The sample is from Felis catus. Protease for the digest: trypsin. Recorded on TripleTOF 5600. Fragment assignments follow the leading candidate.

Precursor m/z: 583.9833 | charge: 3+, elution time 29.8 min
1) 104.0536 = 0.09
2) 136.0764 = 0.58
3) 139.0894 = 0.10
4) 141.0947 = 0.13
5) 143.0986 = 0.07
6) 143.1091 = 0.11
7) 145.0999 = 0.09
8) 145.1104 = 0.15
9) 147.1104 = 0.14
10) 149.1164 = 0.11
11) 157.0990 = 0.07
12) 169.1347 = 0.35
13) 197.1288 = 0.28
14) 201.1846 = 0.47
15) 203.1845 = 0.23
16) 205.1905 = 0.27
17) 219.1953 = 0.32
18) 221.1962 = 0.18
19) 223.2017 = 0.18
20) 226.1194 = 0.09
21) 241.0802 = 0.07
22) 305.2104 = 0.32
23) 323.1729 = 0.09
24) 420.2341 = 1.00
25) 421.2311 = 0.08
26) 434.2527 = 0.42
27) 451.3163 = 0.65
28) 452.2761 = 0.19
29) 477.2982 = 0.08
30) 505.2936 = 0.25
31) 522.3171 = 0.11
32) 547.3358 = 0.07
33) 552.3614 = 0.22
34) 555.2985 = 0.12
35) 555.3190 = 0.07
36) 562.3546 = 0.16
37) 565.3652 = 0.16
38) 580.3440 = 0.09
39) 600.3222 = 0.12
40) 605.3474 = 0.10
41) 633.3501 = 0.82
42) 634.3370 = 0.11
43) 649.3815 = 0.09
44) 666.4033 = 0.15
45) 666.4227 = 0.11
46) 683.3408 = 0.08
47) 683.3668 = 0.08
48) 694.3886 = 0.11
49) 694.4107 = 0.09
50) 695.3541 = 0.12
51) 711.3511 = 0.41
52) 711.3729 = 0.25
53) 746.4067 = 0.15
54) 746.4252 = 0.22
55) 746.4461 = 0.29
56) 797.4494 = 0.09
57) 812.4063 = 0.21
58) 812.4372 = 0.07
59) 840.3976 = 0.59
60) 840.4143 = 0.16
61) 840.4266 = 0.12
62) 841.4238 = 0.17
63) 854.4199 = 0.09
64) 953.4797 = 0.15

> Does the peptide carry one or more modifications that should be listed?
Yes; an iTRAQ 8-plex tag on the N-terminus and an iTRAQ 8-plex tag on K9.

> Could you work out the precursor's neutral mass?
That works out to 1748.928 Da: (m/z − 1.00728) × 3.

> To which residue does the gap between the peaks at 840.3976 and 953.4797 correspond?
A residue mass of 113.0841, that of leucine or isoleucine (L/I), matches the observed gap of 113.0821.

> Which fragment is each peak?
104.0536: Imm-M
136.0764: Imm-Y
305.2104: tag ion
420.2341: b1
451.3163: y1
552.3614: y2
555.2985: a2
649.3815: y3-NH3
666.4033: y3
683.3668: a3
711.3511: b3
797.4494: y4
812.4063: a4
840.3976: b4
953.4797: b5

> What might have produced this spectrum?
(+304.21)-DYQELMNTK(+304.21)
Match confidence: 0.99

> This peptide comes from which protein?
Keratin, type II cytoskeletal 1 (KRT1, P04264, Homo sapiens), residues 464 to 472.

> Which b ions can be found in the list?
b1, b3, b4 and b5.

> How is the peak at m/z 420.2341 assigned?
You are looking at b1 at m/z 420.2341, which corresponds to the first residue (D), charge 1+.

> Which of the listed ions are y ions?
y1, y2, y3 and y4.